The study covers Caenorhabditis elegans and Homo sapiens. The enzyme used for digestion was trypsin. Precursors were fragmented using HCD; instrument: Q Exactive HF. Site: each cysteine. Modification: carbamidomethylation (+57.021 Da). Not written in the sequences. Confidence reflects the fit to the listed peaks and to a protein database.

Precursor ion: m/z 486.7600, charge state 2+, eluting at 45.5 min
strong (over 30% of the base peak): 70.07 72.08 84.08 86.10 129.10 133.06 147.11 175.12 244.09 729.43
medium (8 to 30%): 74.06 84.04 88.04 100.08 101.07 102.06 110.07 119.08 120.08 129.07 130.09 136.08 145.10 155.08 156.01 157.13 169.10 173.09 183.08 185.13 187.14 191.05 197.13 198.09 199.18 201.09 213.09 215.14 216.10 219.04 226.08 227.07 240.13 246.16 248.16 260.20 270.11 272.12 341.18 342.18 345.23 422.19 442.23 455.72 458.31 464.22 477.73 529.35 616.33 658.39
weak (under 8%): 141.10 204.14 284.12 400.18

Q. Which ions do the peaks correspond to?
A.
m/z 175.12: y1
m/z 246.16: y2
m/z 345.23: y3
m/z 458.31: y4
m/z 529.35: y5
m/z 658.39: y6
m/z 729.43: y7
m/z 244.09: b2
m/z 226.08: b2-H2O
m/z 227.07: b2-NH3
m/z 88.04: a1
m/z 216.10: a2
m/z 272.12: internal-AEA
m/z 72.08: immonium V
m/z 84.04: immonium E-H2O
m/z 86.10: immonium L/I
m/z 101.07: immonium Q
m/z 102.06: immonium E

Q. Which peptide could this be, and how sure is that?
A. DQAEALVAR, secure, 99%

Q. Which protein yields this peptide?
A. Large ribosomal subunit protein mL52 (CELE_Y95D11A.1, Q9U1P7, Caenorhabditis elegans), residues 33 to 41.

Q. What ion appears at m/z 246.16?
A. m/z 246.16 is identified as y2, representing the last 2 residues (AR), charge 1+.

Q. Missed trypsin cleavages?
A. Zero missed sites.